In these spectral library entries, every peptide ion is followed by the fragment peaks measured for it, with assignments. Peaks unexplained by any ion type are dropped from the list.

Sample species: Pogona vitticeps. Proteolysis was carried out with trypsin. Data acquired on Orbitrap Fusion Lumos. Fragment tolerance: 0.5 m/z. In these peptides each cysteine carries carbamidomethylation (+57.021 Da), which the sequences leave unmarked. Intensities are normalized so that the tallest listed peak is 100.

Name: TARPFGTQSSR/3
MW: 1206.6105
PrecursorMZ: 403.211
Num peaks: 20
173.2 18 b2
175.2 30 y1
245.2 17 y2-NH3
262.3 22 y2
315.9 18 b6^2+
329.3 41 b3
346.2 31 y9^3+
349.2 100 y3
397.4 42 parent-H2O^3+
459.3 25 y4-H2O
477.2 85 y4
518.4 61 y9^2+
553.6 68 y10^2+
573.4 30 b5
578.3 17 y5
612.4 20 b6-H2O
630.4 84 b6
635.3 28 y6
713.4 27 b7-H2O
731.4 23 b7
ID confidence: near certain, 99%

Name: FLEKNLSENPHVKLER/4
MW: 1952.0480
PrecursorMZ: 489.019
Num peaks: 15
233.3 31 a2
440.0 53 y7^2+
496.9 13 y8^2+
545.5 24 y4
561.5 31 y9^2+
565.1 54 y14^3+
602.9 100 y15^3+
605.1 73 y10^2+
632.5 20 b5
644.5 23 y5
661.5 33 y11^2+
718.6 63 y12^2+
745.5 11 b6
782.7 23 y13^2+
878.5 20 y7
ID confidence: near certain, 99%

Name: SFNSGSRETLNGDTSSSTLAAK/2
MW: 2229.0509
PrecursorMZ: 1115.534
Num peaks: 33
218.2 16 y2
289.3 22 y3
402.3 16 y4
503.4 10 y5
677.5 8 y7
736.5 9 b7
764.5 9 y8
855.6 8 b17-H2O^2+
865.5 40 y9
941.7 12 y19^2+
966.5 18 b9
989.6 9 y20-H2O^2+
1037.6 14 y11
1042.6 7 b21^2+
1079.6 32 b10
1106.8 99 parent-H2O^2+
1151.6 16 y12
1193.6 37 b11
1250.6 18 b12
1264.6 9 y13
1365.6 100 y14 or b13
1448.7 7 b14-H2O
1466.6 26 b14
1535.7 10 b15-H2O
1553.8 19 b15
1622.7 8 b16-H2O
1640.8 25 b16
1709.7 8 b17-H2O
1727.8 17 b17
1800.8 13 a18
1810.8 12 b18-H2O
1828.7 26 b18
1941.8 40 b19
ID confidence: near certain, 99%

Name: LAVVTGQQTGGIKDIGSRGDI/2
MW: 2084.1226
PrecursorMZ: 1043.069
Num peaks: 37
185.2 18 b2
284.3 35 b3
355.3 9 a4
383.3 8 b4
604.4 28 y6
669.4 8 b7
699.6 8 y7-H2O
717.5 51 y7
801.7 19 y16^2+
832.5 26 y8
852.3 39 y17^2+
901.8 31 y18^2+
951.3 20 y19^2+
960.6 28 y9
977.8 19 b20^2+ or y20-H2O^2+
986.8 25 y20^2+
1012.8 7 b11
1056.6 9 y10-NH3
1073.6 12 y10
1130.7 20 y11
1169.6 9 y12-H2O
1187.7 54 y12
1253.8 8 b13
1270.7 10 y13-H2O
1288.7 65 y13
1368.8 22 b14
1399.8 22 y14-NH3
1416.8 42 y14
1481.8 9 b15
1527.8 15 y15-NH3
1544.8 20 y15
1584.8 13 y16-NH3
1601.9 82 y16
1608.9 8 b17-NH3
1684.9 17 y17-H2O
1702.9 100 y17
1801.9 28 y18
ID confidence: near certain, 99%

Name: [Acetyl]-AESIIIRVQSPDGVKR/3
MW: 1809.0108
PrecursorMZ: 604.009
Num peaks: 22
175.2 4 y1
243.2 6 b2
312.2 13 b3-H2O
330.2 7 b3
425.3 10 b4-H2O
443.3 4 b4
459.4 7 y4
571.6 13 y10^2+
574.4 4 y5
628.0 33 y11^2+
671.5 9 y6
676.4 3 b12^2+
684.7 100 y12^2+
741.2 37 y13^2+
758.5 8 y7
784.7 55 y14^2+
825.5 3 b7
840.2 9 y15-H2O^2+
849.2 14 y15^2+
886.6 3 y8
924.5 3 b8
985.6 3 y9
ID confidence: near certain, 99%